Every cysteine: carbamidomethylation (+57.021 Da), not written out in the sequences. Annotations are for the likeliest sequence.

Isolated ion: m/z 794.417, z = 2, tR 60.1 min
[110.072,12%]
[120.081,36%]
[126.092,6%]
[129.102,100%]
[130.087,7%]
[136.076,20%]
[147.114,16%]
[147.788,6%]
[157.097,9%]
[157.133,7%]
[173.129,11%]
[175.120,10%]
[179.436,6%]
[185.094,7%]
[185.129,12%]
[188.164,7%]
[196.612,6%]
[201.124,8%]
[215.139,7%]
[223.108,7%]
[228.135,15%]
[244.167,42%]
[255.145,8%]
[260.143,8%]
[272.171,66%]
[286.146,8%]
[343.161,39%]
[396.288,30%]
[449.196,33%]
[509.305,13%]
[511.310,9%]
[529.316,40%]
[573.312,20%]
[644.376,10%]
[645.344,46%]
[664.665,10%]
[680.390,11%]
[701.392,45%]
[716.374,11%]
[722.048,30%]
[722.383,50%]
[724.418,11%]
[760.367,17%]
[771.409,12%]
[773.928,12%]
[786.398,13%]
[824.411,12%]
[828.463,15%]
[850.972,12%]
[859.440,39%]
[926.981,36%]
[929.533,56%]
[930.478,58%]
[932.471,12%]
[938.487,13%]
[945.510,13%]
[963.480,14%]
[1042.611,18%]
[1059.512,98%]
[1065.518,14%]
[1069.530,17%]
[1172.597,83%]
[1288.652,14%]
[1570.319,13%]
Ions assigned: y1 175.12 | y2 272.17 | y5 645.34 | y6 760.37 | y7 859.44 | y8 930.48 | y9 1059.51 | y10 1172.60 | y12++ 716.37 | b2 157.10 | b5 529.32 | b8 828.46 | y2-NH3 255.15 | b5-H2O 511.31 | a2 129.10 | a3 260.14
Best hit: VGMKLEAVDLMEPR
Confidence: confident
Calculated monoisotopic mass: 1586.8160 Da | Intensity explained: 43% | Measured neutral mass: 1586.819 Da | Residues whose order the peaks leave open: V1-G2, M3-K4, L10-E12

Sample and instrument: The origin of the sample is Homo sapiens. Sample details: strain: U2OS; treatment: hydroxyurea; time: 2 h; extract: His10-SUMO-2 conjugate purification (denaturing). Proteins were digested with trypsin. Fragmented using HCD.